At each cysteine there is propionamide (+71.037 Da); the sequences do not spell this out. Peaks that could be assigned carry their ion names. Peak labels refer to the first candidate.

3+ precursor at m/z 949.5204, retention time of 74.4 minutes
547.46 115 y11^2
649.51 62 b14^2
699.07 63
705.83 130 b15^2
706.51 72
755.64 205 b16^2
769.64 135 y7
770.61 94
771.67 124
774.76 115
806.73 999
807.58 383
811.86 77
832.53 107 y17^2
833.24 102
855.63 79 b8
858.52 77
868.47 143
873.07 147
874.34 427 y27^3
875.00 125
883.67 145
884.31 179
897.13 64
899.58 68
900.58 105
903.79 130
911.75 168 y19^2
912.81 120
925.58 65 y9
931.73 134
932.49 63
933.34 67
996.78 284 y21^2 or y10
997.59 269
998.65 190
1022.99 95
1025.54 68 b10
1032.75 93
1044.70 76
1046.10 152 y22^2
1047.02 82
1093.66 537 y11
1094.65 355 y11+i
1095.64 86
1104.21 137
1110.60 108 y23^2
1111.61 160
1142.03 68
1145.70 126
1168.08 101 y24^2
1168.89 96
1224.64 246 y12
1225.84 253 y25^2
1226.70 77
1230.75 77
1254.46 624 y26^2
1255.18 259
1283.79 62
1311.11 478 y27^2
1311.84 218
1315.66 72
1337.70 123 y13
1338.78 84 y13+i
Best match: LLIGDDEVVASAGGLVIMPAGVPHAVFAK (confident)
Modified residues: none
Calculated monoisotopic mass: 2845.5412 Da
Explained intensity: 46%
Cleavages seen: 16 of 28
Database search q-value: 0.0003
Neutral mass: 2845.539 Da
Residues whose order the peaks leave open: V9-A10, S11-A12, P19-A20, G21-V22, P23-K29

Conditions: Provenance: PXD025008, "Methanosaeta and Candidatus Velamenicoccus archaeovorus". Experimental condition: run type: fraction series; organism: Methanosaeta and Candidatus Velamenicoccus archaeovorus (enrichment culture); material: cells; medium: methanogenic medium with limonene as carbon source; extract: 10 000 S pellet (10kS cells); fraction: gel slice 10. The digesting enzyme was trypsin. Spectra were recorded on LTQ Orbitrap Velos using CID fragmentation. Fragments were measured at unit resolution, so match them within 0.5 m/z.